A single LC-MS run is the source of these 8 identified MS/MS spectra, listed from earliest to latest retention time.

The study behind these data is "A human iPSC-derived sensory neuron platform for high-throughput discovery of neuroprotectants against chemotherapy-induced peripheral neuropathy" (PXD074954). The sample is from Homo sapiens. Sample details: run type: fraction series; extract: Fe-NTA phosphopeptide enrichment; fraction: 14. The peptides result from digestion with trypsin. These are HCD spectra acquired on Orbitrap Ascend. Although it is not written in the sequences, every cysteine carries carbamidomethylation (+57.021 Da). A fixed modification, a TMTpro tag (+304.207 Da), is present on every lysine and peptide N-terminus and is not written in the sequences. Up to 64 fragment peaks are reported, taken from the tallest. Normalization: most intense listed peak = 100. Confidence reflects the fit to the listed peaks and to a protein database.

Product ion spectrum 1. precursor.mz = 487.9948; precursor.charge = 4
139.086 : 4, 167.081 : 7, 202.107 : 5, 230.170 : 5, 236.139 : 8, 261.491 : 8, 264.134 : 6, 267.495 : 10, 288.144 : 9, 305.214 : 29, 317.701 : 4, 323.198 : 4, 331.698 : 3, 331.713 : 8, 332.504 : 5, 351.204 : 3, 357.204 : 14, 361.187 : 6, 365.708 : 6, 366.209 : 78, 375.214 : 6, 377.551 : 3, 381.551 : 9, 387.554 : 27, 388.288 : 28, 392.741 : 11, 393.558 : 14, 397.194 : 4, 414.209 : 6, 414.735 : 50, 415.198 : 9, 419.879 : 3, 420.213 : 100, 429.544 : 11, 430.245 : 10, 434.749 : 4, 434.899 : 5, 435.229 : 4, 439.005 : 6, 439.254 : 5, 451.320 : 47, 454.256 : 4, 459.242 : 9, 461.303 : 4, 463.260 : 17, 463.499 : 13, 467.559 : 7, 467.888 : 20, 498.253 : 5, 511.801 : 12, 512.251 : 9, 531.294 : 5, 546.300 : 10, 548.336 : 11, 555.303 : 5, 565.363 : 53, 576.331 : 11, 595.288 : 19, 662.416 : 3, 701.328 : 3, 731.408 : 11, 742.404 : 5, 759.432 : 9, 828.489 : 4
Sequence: RNSS[Phospho]PPPS[Phospho]PNK
Match probability: 95%
Error: +1.8 ppm | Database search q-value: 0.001 | Observed mass: 1947.950 Da
Peak identities: 305.214 (whole tag); 323.198 (y3-NH3²⁺); 331.698 (b3²⁺); 331.713 (y3²⁺); 366.209 (b4-H3PO4²⁺); 414.735 (b5-H3PO4²⁺); 415.198 (b4²⁺); 451.320 (y1); 463.260 (b6-H3PO4²⁺); 463.499 (p-H3PO4⁴⁺); 511.801 (y7-H3PO4²⁺); 512.251 (b6²⁺); 548.336 (y2-NH3); 565.363 (y2); 595.288 (b8-H3PO4²⁺); 662.416 (y3); 731.408 (b4-H3PO4); 828.489 (y5-H3PO4)

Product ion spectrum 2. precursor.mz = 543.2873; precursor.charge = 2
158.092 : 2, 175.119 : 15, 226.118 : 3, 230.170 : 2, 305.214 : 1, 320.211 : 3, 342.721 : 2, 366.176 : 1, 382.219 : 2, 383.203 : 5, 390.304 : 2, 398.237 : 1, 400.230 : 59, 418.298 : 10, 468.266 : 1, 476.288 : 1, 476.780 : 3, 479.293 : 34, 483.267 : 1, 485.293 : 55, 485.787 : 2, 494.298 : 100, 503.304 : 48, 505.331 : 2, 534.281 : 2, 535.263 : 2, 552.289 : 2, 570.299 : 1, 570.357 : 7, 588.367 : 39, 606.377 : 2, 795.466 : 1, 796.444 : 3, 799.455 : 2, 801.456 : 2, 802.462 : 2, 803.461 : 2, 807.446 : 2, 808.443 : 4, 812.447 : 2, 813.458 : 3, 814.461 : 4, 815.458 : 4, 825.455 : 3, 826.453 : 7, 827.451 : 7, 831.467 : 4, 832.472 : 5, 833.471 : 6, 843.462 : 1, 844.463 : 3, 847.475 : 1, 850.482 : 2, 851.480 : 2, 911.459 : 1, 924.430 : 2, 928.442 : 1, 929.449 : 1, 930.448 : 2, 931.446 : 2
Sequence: LST[Phospho]PGAR
Match probability: 95%
Error: -0.2 ppm | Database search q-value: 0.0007 | Observed mass: 1084.560 Da
Peak identities: 158.092 (y1-NH3); 175.119 (y1); 226.118 (PGA internal); 305.214 (whole tag); 382.219 (y4-H2O); 383.203 (y4-NH3); 390.304 (a1); 400.230 (y4); 418.298 (b1); 483.267 (y5-H3PO4); 494.298 (p-H3PO4²⁺); 505.331 (b2); 534.281 (p-H2O²⁺); 570.299 (y6-H3PO4); 588.367 (b3-H3PO4); 911.459 (b6)

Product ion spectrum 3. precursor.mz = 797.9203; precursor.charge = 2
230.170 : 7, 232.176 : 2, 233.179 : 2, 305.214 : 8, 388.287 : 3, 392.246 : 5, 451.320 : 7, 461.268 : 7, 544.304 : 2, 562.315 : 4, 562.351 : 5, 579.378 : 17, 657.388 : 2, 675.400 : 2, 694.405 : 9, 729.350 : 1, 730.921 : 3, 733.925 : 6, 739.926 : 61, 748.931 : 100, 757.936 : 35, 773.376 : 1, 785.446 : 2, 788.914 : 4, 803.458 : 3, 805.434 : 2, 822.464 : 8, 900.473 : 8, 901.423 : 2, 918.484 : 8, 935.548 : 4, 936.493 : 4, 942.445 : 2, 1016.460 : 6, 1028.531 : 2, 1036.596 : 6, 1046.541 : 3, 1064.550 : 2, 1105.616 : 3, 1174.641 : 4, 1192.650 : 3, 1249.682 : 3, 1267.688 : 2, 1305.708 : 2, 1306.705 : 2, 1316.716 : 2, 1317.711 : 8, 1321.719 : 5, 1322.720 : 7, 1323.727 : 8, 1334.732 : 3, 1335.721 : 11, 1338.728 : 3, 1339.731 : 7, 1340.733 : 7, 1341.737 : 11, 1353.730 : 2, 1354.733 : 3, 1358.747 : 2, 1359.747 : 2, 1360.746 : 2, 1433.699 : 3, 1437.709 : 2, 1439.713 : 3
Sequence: SS[Phospho]TIQDQK
Match probability: 98%
Error: -0.0 ppm | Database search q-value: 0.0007 | Observed mass: 1593.826 Da
Peak identities: 305.214 (whole tag); 392.246 (b1); 451.320 (y1); 461.268 (b2-H3PO4); 562.315 (b3-H3PO4); 562.351 (y2-NH3); 579.378 (y2); 675.400 (b4-H3PO4); 694.405 (y3); 748.931 (p-H3PO4²⁺); 773.376 (b4); 788.914 (p-H2O²⁺); 803.458 (b5-H3PO4); 805.434 (y4-NH3); 822.464 (y4); 918.484 (b6-H3PO4); 935.548 (y5); 1016.460 (b6); 1036.596 (y6); 1046.541 (b7-H3PO4); 1105.616 (y7-H3PO4)

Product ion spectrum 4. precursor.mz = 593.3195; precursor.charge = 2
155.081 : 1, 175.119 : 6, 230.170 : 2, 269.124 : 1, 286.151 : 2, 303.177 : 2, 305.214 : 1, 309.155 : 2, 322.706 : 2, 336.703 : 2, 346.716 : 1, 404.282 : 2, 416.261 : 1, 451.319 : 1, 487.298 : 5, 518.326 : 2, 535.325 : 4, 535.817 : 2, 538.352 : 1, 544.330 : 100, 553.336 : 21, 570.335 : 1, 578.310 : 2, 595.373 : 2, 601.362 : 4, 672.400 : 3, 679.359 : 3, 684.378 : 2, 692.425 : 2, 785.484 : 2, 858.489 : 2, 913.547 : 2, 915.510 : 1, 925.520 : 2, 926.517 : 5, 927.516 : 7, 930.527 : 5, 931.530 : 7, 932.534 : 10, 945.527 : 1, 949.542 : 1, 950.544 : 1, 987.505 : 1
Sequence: VNT[Phospho]ALQR
Match probability: 99%
Error: +0.4 ppm | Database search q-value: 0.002 | Observed mass: 1184.624 Da
Peak identities: 175.119 (y1); 286.151 (y2-NH3); 303.177 (y2); 305.214 (whole tag); 404.282 (b1); 416.261 (y3); 487.298 (y4); 518.326 (b2); 544.330 (p-H3PO4²⁺); 570.335 (y5-H3PO4); 601.362 (b3-H3PO4); 672.400 (b4-H3PO4); 684.378 (y6-H3PO4); 785.484 (b5-H3PO4); 913.547 (b6-H3PO4)

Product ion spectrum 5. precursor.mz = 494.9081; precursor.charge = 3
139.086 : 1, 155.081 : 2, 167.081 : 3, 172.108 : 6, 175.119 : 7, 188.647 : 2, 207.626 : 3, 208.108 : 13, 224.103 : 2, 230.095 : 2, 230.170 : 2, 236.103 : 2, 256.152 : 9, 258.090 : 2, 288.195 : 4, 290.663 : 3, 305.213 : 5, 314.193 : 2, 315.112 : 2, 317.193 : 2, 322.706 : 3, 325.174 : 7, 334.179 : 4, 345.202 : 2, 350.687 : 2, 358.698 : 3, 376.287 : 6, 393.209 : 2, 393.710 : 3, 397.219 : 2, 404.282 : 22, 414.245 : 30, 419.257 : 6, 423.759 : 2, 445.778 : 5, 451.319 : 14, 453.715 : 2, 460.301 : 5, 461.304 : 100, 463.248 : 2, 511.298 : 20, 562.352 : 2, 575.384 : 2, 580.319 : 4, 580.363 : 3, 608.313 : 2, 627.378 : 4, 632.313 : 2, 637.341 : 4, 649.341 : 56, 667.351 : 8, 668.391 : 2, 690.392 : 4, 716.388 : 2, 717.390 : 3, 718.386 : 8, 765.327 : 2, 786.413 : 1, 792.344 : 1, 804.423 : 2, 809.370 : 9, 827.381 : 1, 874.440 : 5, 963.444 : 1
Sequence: VGPCSS[Phospho]PPAAR
Match probability: 98%
Error: +0.1 ppm | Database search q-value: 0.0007 | Observed mass: 1481.702 Da
Peak identities: 155.081 (GP internal); 175.119 (y1); 207.626 (y4²⁺); 230.095 (PC-CO internal); 256.152 (y5²⁺); 258.090 (PC internal); 290.663 (y6-H3PO4²⁺); 305.213 (whole tag); 315.112 (GPC internal); 317.193 (y3); 334.179 (y7-H3PO4²⁺); 376.287 (a1); 397.219 (y4-NH3); 404.282 (b1); 414.245 (y4); 461.304 (b2); 511.298 (y5); 580.319 (y6-H3PO4); 667.351 (y7-H3PO4); 690.392 (a4); 718.386 (b4); 765.327 (y7); 827.381 (y8-H3PO4); 874.440 (b6-H3PO4)

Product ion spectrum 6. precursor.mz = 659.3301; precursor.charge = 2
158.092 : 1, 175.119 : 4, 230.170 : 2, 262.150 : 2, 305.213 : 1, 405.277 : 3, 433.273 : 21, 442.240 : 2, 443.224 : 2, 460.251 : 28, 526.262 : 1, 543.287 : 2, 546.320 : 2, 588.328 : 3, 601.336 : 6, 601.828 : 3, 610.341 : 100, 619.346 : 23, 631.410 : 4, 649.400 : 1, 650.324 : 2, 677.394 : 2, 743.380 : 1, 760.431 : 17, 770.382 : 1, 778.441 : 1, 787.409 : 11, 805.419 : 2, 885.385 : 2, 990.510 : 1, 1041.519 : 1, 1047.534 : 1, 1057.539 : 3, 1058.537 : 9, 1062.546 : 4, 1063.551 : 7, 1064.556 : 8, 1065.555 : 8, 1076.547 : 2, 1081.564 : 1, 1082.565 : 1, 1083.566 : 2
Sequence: QPFT[Phospho]PTSR
Match probability: 99%
Error: +0.4 ppm | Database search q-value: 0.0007 | Observed mass: 1316.646 Da
Peak identities: 158.092 (y1-NH3); 175.119 (y1); 262.150 (y2); 305.213 (whole tag); 405.277 (a1); 433.273 (b1); 442.240 (y4-H2O); 443.224 (y4-NH3); 460.251 (y4); 543.287 (y5-H3PO4); 610.341 (p-H3PO4²⁺); 649.400 (a3); 650.324 (p-H2O²⁺); 677.394 (b3); 760.431 (b4-H3PO4); 787.409 (y7-H3PO4); 885.385 (y7)

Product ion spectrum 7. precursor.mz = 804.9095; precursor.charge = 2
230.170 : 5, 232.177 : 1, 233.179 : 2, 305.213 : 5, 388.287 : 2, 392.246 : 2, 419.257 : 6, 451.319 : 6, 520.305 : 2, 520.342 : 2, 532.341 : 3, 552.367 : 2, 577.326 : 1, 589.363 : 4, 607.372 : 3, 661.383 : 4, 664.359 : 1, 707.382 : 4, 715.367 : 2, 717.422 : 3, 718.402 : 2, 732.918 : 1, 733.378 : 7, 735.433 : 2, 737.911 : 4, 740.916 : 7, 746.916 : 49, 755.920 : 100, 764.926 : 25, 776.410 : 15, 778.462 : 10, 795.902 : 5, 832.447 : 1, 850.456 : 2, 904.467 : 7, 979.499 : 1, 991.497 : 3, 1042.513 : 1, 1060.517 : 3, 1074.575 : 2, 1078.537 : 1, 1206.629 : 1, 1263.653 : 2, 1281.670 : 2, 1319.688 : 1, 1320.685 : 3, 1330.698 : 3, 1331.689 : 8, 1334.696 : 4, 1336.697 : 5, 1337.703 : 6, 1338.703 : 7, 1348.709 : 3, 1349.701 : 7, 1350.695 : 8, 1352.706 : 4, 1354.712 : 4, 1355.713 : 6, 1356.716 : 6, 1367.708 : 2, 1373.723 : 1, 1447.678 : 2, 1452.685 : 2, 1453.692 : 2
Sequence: NLEDQSS[Phospho]K
Match probability: 95%
Error: -0.5 ppm | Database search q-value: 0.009 | Observed mass: 1607.804 Da
Peak identities: 305.213 (whole tag); 419.257 (b1); 451.319 (y1); 520.342 (y2-H3PO4); 532.341 (b2); 607.372 (y3-H3PO4); 661.383 (b3); 735.433 (y4-H3PO4); 755.920 (p-H3PO4²⁺); 776.410 (b4); 795.902 (p-H2O²⁺); 850.456 (y5-H3PO4); 904.467 (b5); 979.499 (y6-H3PO4); 991.497 (b6); 1060.517 (b7-H3PO4)

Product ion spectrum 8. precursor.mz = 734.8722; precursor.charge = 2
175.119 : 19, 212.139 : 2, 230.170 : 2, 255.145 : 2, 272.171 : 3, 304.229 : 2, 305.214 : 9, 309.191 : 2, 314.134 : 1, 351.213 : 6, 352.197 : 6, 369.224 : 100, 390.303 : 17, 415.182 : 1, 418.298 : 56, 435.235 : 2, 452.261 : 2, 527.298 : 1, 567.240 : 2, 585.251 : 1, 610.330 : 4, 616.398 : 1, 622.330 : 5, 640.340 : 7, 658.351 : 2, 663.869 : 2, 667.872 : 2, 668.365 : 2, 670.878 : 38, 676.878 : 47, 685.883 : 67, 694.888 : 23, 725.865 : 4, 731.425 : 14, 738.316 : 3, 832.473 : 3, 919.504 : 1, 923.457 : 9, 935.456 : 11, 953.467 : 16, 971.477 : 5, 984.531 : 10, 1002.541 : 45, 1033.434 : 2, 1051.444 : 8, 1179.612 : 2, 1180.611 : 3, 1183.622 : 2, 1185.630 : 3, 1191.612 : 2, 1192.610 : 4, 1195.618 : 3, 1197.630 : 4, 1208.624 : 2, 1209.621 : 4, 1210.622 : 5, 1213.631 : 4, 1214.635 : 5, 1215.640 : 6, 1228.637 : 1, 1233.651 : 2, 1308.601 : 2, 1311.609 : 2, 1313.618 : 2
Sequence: IPTDTST[Phospho]PPR
Match probability: 98%
Error: +0.2 ppm | Observed mass: 1467.730 Da
Peak identities: 175.119 (y1); 255.145 (y2-NH3); 272.171 (y2); 305.214 (whole tag); 314.134 (PTD internal); 351.213 (y3-H2O); 352.197 (y3-NH3); 369.224 (y3); 390.303 (a1); 415.182 (PTDT internal); 418.298 (b1); 452.261 (y4-H3PO4); 616.398 (b3); 640.340 (y6-H3PO4); 685.883 (p-H3PO4²⁺); 725.865 (p-H2O²⁺); 731.425 (b4); 738.316 (y6); 832.473 (b5); 919.504 (b6); 953.467 (y9-H3PO4); 1002.541 (b7-H3PO4); 1033.434 (y9-H2O); 1051.444 (y9)